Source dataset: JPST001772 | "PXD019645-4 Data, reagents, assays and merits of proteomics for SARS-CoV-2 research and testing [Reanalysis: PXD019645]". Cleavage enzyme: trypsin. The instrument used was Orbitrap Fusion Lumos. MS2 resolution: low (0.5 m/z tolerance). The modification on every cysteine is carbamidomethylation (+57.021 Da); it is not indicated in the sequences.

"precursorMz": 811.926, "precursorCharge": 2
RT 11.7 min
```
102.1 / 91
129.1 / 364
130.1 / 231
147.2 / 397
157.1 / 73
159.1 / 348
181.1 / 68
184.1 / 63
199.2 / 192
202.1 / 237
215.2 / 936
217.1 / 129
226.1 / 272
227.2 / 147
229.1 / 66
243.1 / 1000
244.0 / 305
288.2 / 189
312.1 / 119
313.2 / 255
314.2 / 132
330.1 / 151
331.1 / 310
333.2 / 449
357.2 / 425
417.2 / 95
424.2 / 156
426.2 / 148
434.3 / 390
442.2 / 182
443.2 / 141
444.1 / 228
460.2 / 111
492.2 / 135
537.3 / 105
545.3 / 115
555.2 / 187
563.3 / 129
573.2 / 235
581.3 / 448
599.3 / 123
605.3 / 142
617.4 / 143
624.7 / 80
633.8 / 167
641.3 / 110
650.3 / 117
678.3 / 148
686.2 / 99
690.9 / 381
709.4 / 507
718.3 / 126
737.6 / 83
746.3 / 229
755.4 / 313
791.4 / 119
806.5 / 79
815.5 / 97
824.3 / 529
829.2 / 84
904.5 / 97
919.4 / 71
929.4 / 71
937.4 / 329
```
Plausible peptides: {"IENSELLDKFTWK": "near certain, 99%"}
Elemental formula: C75H115N17O23
Bond coverage: 12 of 12
Measured neutral mass: 1621.837 Da
Labelled peaks: y1-H2O+ at 129.1; y1+ at 147.2; imm. W at 159.1; a2+ at 215.2; b2+ at 243.1; y2+ at 333.2; b3+ at 357.2; y3-NH3+ at 417.2; b4-H2O+ at 426.2; y3+ at 434.3; b4+ at 444.1; a5+ at 545.3; b5-H2O+ at 555.2; y4-H2O+ at 563.3; b5+ at 573.2; y4+ at 581.3; b6+ at 686.2; y11++ at 690.9; y5+ at 709.4; y12++ at 755.4; y6-H2O+ at 806.5; y6+ at 824.3; y7-H2O+ at 919.4; y7+ at 937.4